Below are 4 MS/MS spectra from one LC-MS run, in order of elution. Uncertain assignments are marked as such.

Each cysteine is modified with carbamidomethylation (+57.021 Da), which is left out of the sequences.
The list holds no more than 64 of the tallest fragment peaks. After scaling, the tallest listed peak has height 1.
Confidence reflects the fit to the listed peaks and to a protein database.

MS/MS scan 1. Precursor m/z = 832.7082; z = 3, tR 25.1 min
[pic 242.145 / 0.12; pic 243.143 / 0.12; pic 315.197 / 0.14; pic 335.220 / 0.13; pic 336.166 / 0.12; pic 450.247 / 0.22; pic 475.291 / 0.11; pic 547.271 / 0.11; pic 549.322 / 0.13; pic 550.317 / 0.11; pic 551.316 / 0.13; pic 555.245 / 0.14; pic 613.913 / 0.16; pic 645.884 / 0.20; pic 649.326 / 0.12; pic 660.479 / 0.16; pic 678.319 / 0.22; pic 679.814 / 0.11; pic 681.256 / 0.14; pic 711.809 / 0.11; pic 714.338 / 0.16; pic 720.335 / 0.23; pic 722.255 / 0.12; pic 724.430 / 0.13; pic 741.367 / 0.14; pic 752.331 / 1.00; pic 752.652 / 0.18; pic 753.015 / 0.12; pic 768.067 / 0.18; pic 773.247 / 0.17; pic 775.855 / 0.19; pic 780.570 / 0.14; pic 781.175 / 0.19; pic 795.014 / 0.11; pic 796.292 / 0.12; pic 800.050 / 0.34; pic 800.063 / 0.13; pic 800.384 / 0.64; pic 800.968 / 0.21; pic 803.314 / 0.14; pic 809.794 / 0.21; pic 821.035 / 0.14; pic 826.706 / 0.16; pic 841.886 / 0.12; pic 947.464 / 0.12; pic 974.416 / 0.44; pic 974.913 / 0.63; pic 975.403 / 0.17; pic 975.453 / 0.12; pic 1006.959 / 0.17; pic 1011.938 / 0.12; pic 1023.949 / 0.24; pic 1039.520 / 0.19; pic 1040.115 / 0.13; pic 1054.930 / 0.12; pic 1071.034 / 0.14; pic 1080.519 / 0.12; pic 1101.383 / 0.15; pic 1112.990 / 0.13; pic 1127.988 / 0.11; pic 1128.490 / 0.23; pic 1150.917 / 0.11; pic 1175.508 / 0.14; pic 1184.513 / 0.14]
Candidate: LQHAVPADDGTTRS(ph)PS(ph)IDSIQK, uncertain, 50%; LQHAVPADDGTT(ph)RS(ph)PSIDSIQK, outside chance, 10%; LQHAVPADDGT(ph)TRS(ph)PSIDSIQK, outside chance, 10%; LQHAVPADDGTT(ph)RSPS(ph)IDSIQK, outside chance, 5%; none of these, outside chance, 25%
The site of the modification is ambiguous.
Peak labels (top candidate):
[pic 242.145 / 0.12 b2; pic 243.143 / 0.12 unassigned; pic 315.197 / 0.14 unassigned; pic 335.220 / 0.13 unassigned; pic 336.166 / 0.12 unassigned; pic 450.247 / 0.22 b4; pic 475.291 / 0.11 y4; pic 547.271 / 0.11 unassigned; pic 549.322 / 0.13 b5; pic 550.317 / 0.11 unassigned; pic 551.316 / 0.13 unassigned; pic 555.245 / 0.14 unassigned; pic 613.913 / 0.16 unassigned; pic 645.884 / 0.20 unassigned; pic 649.326 / 0.12 unassigned; pic 660.479 / 0.16 unassigned; pic 678.319 / 0.22 unassigned; pic 679.814 / 0.11 unassigned; pic 681.256 / 0.14 unassigned; pic 711.809 / 0.11 unassigned; pic 714.338 / 0.16 unassigned; pic 720.335 / 0.23 unassigned; pic 722.255 / 0.12 unassigned; pic 724.430 / 0.13 unassigned; pic 741.367 / 0.14 unassigned; pic 752.331 / 1.00 y20^3; pic 752.652 / 0.18 unassigned; pic 753.015 / 0.12 unassigned; pic 768.067 / 0.18 unassigned; pic 773.247 / 0.17 unassigned; pic 775.855 / 0.19 unassigned; pic 780.570 / 0.14 unassigned; pic 781.175 / 0.19 unassigned; pic 795.014 / 0.11 y21^3; pic 796.292 / 0.12 unassigned; pic 800.050 / 0.34 prec-H3PO4^3; pic 800.063 / 0.13 unassigned; pic 800.384 / 0.64 prec-H3PO4^3+i; pic 800.968 / 0.21 unassigned; pic 803.314 / 0.14 unassigned; pic 809.794 / 0.21 unassigned; pic 821.035 / 0.14 unassigned; pic 826.706 / 0.16 prec-H2O^3; pic 841.886 / 0.12 unassigned; pic 947.464 / 0.12 b9; pic 974.416 / 0.44 y17^2; pic 974.913 / 0.63 y17^2+i; pic 975.403 / 0.17 unassigned; pic 975.453 / 0.12 unassigned; pic 1006.959 / 0.17 unassigned; pic 1011.938 / 0.12 unassigned; pic 1023.949 / 0.24 y18^2; pic 1039.520 / 0.19 unassigned; pic 1040.115 / 0.13 unassigned; pic 1054.930 / 0.12 b19^2; pic 1071.034 / 0.14 unassigned; pic 1080.519 / 0.12 unassigned; pic 1101.383 / 0.15 unassigned; pic 1112.990 / 0.13 unassigned; pic 1127.988 / 0.11 y20^2; pic 1128.490 / 0.23 y20^2+i; pic 1150.917 / 0.11 unassigned; pic 1175.508 / 0.14 b21^2; pic 1184.513 / 0.14 unassigned]

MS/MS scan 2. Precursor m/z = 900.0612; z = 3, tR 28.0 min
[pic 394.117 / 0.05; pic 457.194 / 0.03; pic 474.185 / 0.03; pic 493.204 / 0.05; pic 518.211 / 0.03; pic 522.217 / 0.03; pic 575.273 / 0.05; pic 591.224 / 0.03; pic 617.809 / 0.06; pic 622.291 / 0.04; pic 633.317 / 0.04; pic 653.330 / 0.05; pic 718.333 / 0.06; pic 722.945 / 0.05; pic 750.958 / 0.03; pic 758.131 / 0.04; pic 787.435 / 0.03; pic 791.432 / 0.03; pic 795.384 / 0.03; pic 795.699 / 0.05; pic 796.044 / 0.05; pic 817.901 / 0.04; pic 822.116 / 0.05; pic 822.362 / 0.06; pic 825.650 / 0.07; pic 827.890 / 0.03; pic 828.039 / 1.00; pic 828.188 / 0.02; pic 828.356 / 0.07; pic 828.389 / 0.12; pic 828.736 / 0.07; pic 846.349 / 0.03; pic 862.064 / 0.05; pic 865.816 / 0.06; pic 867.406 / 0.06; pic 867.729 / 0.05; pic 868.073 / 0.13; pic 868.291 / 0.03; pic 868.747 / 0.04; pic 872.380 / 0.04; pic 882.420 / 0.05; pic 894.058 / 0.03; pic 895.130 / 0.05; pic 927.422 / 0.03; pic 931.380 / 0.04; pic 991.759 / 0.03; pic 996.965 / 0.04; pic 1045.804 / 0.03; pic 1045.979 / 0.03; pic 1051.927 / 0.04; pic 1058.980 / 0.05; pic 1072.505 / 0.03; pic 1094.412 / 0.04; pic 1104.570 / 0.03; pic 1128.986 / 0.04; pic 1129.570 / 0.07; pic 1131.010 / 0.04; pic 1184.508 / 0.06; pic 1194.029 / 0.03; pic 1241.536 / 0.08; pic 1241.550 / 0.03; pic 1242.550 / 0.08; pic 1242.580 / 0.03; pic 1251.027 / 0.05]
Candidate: SEPQS(ph)PTEELSEAETESKPQTEGK, outside chance, 30%; SEPQSPTEELSEAETES(ph)KPQTEGK, outside chance, 20%; none of these, uncertain, 50%
The site of the modification is ambiguous.
Peak labels (top candidate):
[pic 394.117 / 0.05 unassigned; pic 457.194 / 0.03 unassigned; pic 474.185 / 0.03 unassigned; pic 493.204 / 0.05 unassigned; pic 518.211 / 0.03 unassigned; pic 522.217 / 0.03 unassigned; pic 575.273 / 0.05 unassigned; pic 591.224 / 0.03 unassigned; pic 617.809 / 0.06 unassigned; pic 622.291 / 0.04 unassigned; pic 633.317 / 0.04 unassigned; pic 653.330 / 0.05 unassigned; pic 718.333 / 0.06 unassigned; pic 722.945 / 0.05 unassigned; pic 750.958 / 0.03 unassigned; pic 758.131 / 0.04 unassigned; pic 787.435 / 0.03 y7; pic 791.432 / 0.03 unassigned; pic 795.384 / 0.03 unassigned; pic 795.699 / 0.05 unassigned; pic 796.044 / 0.05 unassigned; pic 817.901 / 0.04 unassigned; pic 822.116 / 0.05 unassigned; pic 822.362 / 0.06 unassigned; pic 825.650 / 0.07 unassigned; pic 827.890 / 0.03 unassigned; pic 828.039 / 1.00 y22^3; pic 828.188 / 0.02 unassigned; pic 828.356 / 0.07 unassigned; pic 828.389 / 0.12 unassigned; pic 828.736 / 0.07 unassigned; pic 846.349 / 0.03 unassigned; pic 862.064 / 0.05 unassigned; pic 865.816 / 0.06 unassigned; pic 867.406 / 0.06 prec-H3PO4^3; pic 867.729 / 0.05 unassigned; pic 868.073 / 0.13 unassigned; pic 868.291 / 0.03 unassigned; pic 868.747 / 0.04 unassigned; pic 872.380 / 0.04 unassigned; pic 882.420 / 0.05 unassigned; pic 894.058 / 0.03 prec-H2O^3; pic 895.130 / 0.05 unassigned; pic 927.422 / 0.03 unassigned; pic 931.380 / 0.04 unassigned; pic 991.759 / 0.03 unassigned; pic 996.965 / 0.04 y18^2; pic 1045.804 / 0.03 unassigned; pic 1045.979 / 0.03 unassigned; pic 1051.927 / 0.04 unassigned; pic 1058.980 / 0.05 unassigned; pic 1072.505 / 0.03 unassigned; pic 1094.412 / 0.04 unassigned; pic 1104.570 / 0.03 y10; pic 1128.986 / 0.04 y20^2; pic 1129.570 / 0.07 unassigned; pic 1131.010 / 0.04 unassigned; pic 1184.508 / 0.06 y21-NH3^2; pic 1194.029 / 0.03 unassigned; pic 1241.536 / 0.08 unassigned; pic 1241.550 / 0.03 y22^2; pic 1242.550 / 0.08 unassigned; pic 1242.580 / 0.03 unassigned; pic 1251.027 / 0.05 unassigned]

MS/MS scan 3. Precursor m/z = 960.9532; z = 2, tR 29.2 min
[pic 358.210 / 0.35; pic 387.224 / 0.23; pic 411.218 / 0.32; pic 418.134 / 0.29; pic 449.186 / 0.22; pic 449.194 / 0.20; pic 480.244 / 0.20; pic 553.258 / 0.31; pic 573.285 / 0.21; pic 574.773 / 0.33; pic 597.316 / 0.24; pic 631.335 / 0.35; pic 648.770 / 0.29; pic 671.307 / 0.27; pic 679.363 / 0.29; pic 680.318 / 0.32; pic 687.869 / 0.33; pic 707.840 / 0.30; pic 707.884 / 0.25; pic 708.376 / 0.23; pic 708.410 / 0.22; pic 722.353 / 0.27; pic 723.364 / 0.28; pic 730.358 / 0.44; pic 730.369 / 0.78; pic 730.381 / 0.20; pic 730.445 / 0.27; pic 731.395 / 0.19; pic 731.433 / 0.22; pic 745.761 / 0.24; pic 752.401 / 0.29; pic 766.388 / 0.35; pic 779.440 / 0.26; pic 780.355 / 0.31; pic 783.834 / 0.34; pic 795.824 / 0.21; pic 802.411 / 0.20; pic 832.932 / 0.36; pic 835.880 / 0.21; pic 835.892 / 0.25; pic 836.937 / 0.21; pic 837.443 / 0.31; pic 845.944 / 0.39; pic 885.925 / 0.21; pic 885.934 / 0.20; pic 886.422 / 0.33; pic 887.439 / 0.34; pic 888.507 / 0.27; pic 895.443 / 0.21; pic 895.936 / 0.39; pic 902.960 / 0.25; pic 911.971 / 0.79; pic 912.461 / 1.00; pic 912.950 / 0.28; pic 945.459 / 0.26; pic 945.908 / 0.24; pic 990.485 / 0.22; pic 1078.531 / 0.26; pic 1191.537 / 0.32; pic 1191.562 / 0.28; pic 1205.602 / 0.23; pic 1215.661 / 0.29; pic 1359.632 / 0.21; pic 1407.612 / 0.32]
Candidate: SAVQKPPS(ph)TGSAPAIESVD, favoured, 65%; SAVQKPPST(ph)GSAPAIESVD, outside chance, 10%; SAVQKPPSTGS(ph)APAIESVD, outside chance, 10%; none of these, outside chance, 15%
The site of the modification is ambiguous.
Peak labels (top candidate):
[pic 358.210 / 0.35 unassigned; pic 387.224 / 0.23 unassigned; pic 411.218 / 0.32 unassigned; pic 418.134 / 0.29 unassigned; pic 449.186 / 0.22 y4; pic 449.194 / 0.20 unassigned; pic 480.244 / 0.20 unassigned; pic 553.258 / 0.31 unassigned; pic 573.285 / 0.21 unassigned; pic 574.773 / 0.33 unassigned; pic 597.316 / 0.24 unassigned; pic 631.335 / 0.35 b14-H3PO4^2; pic 648.770 / 0.29 unassigned; pic 671.307 / 0.27 b14-H2O^2; pic 679.363 / 0.29 unassigned; pic 680.318 / 0.32 b14^2; pic 687.869 / 0.33 b15-H3PO4^2; pic 707.840 / 0.30 unassigned; pic 707.884 / 0.25 unassigned; pic 708.376 / 0.23 unassigned; pic 708.410 / 0.22 b7; pic 722.353 / 0.27 unassigned; pic 723.364 / 0.28 unassigned; pic 730.358 / 0.44 y7; pic 730.369 / 0.78 unassigned; pic 730.381 / 0.20 unassigned; pic 730.445 / 0.27 unassigned; pic 731.395 / 0.19 unassigned; pic 731.433 / 0.22 unassigned; pic 745.761 / 0.24 unassigned; pic 752.401 / 0.29 b16-H3PO4^2; pic 766.388 / 0.35 unassigned; pic 779.440 / 0.26 unassigned; pic 780.355 / 0.31 unassigned; pic 783.834 / 0.34 unassigned; pic 795.824 / 0.21 unassigned; pic 802.411 / 0.20 unassigned; pic 832.932 / 0.36 y17-H3PO4^2; pic 835.880 / 0.21 unassigned; pic 835.892 / 0.25 b17-H2O^2; pic 836.937 / 0.21 unassigned; pic 837.443 / 0.31 unassigned; pic 845.944 / 0.39 unassigned; pic 885.925 / 0.21 b18-NH3^2; pic 885.934 / 0.20 unassigned; pic 886.422 / 0.33 b18-NH3^2+i; pic 887.439 / 0.34 unassigned; pic 888.507 / 0.27 unassigned; pic 895.443 / 0.21 unassigned; pic 895.936 / 0.39 unassigned; pic 902.960 / 0.25 unassigned; pic 911.971 / 0.79 prec-H3PO4^2; pic 912.461 / 1.00 unassigned; pic 912.950 / 0.28 unassigned; pic 945.459 / 0.26 y10; pic 945.908 / 0.24 unassigned; pic 990.485 / 0.22 unassigned; pic 1078.531 / 0.26 unassigned; pic 1191.537 / 0.32 b12; pic 1191.562 / 0.28 unassigned; pic 1205.602 / 0.23 unassigned; pic 1215.661 / 0.29 unassigned; pic 1359.632 / 0.21 b14; pic 1407.612 / 0.32 y14]

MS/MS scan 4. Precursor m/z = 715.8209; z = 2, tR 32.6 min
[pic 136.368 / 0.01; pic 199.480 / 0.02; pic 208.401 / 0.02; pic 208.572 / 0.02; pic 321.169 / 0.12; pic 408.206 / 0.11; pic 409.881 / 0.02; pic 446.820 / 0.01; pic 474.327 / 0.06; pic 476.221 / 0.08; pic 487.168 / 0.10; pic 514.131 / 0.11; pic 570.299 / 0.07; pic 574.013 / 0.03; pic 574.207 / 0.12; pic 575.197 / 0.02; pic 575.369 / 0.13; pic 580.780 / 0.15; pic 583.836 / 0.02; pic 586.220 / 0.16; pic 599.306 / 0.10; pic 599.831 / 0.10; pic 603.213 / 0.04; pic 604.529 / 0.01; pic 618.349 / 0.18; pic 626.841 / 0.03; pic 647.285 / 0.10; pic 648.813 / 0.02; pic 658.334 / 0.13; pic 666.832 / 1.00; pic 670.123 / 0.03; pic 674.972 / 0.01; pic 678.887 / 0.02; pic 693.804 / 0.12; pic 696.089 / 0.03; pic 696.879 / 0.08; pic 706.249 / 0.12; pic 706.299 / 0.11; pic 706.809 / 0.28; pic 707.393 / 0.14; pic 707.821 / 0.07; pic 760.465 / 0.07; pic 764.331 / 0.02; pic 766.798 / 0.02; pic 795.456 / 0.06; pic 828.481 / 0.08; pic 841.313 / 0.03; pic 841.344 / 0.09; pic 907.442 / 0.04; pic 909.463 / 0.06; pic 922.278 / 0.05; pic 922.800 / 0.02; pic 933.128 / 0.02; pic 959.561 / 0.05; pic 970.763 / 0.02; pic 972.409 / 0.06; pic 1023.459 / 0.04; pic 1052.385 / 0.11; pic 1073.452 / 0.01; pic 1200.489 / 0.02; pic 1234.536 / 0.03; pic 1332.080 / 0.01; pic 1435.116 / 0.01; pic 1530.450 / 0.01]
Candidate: HS(ph)SIS(ph)PSTLTLK, uncertain, 60%; HS(ph)S(ph)ISPSTLTLK, outside chance, 25%; HSS(ph)IS(ph)PSTLTLK, outside chance, 10%
The site of the modification is ambiguous.
Peak labels (top candidate):
[pic 136.368 / 0.01 unassigned; pic 199.480 / 0.02 unassigned; pic 208.401 / 0.02 unassigned; pic 208.572 / 0.02 unassigned; pic 321.169 / 0.12 unassigned; pic 408.206 / 0.11 unassigned; pic 409.881 / 0.02 unassigned; pic 446.820 / 0.01 unassigned; pic 474.327 / 0.06 y4; pic 476.221 / 0.08 unassigned; pic 487.168 / 0.10 b4-H2O; pic 514.131 / 0.11 unassigned; pic 570.299 / 0.07 unassigned; pic 574.013 / 0.03 unassigned; pic 574.207 / 0.12 b5-H3PO4; pic 575.197 / 0.02 unassigned; pic 575.369 / 0.13 y5; pic 580.780 / 0.15 unassigned; pic 583.836 / 0.02 unassigned; pic 586.220 / 0.16 b10^2; pic 599.306 / 0.10 unassigned; pic 599.831 / 0.10 unassigned; pic 603.213 / 0.04 unassigned; pic 604.529 / 0.01 unassigned; pic 618.349 / 0.18 unassigned; pic 626.841 / 0.03 unassigned; pic 647.285 / 0.10 y11^2; pic 648.813 / 0.02 unassigned; pic 658.334 / 0.13 unassigned; pic 666.832 / 1.00 prec-H3PO4^2; pic 670.123 / 0.03 unassigned; pic 674.972 / 0.01 unassigned; pic 678.887 / 0.02 unassigned; pic 693.804 / 0.12 unassigned; pic 696.089 / 0.03 unassigned; pic 696.879 / 0.08 unassigned; pic 706.249 / 0.12 unassigned; pic 706.299 / 0.11 unassigned; pic 706.809 / 0.28 prec-H2O^2; pic 707.393 / 0.14 unassigned; pic 707.821 / 0.07 unassigned; pic 760.465 / 0.07 unassigned; pic 764.331 / 0.02 unassigned; pic 766.798 / 0.02 unassigned; pic 795.456 / 0.06 unassigned; pic 828.481 / 0.08 y8-H3PO4; pic 841.313 / 0.03 unassigned; pic 841.344 / 0.09 unassigned; pic 907.442 / 0.04 unassigned; pic 909.463 / 0.06 unassigned; pic 922.278 / 0.05 unassigned; pic 922.800 / 0.02 unassigned; pic 933.128 / 0.02 unassigned; pic 959.561 / 0.05 unassigned; pic 970.763 / 0.02 unassigned; pic 972.409 / 0.06 b9-H3PO4; pic 1023.459 / 0.04 unassigned; pic 1052.385 / 0.11 b9-H2O; pic 1073.452 / 0.01 b10-H3PO4; pic 1200.489 / 0.02 unassigned; pic 1234.536 / 0.03 unassigned; pic 1332.080 / 0.01 unassigned; pic 1435.116 / 0.01 unassigned; pic 1530.450 / 0.01 unassigned]

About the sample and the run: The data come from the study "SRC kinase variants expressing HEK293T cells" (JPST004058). The origin of the sample is Homo sapiens. Sample details: strain: HEK293T; material: cell lysate; extract: TiO2 phosphopeptide enrichment. Digestion was done with trypsin.